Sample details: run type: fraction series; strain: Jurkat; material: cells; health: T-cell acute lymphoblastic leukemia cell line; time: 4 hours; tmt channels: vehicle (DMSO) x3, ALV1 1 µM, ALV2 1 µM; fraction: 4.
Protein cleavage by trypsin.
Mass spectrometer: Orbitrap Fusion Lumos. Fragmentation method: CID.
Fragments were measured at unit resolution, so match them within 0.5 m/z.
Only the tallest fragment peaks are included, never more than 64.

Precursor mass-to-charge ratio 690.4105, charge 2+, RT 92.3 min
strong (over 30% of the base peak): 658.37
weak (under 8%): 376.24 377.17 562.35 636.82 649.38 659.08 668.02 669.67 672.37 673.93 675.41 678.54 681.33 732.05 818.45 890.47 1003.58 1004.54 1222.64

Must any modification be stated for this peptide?
Yes, it carries a TMT 6/10/11-plex tag on the N-terminus, oxidation on M1 and a TMT 6/10/11-plex tag on K8.

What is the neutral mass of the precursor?
M = (m/z − 1.00728) × 2 = 1378.806 Da.

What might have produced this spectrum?
- [TMT6plex]-M[Oxidation]IGGTIWK[TMT6plex] [0.99]

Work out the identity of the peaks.
658.37: y3-NH3; 681.33: p-H2O++; 890.47: y6; 675.41: y3; 562.35: y2; 376.24: y1; 818.45: b6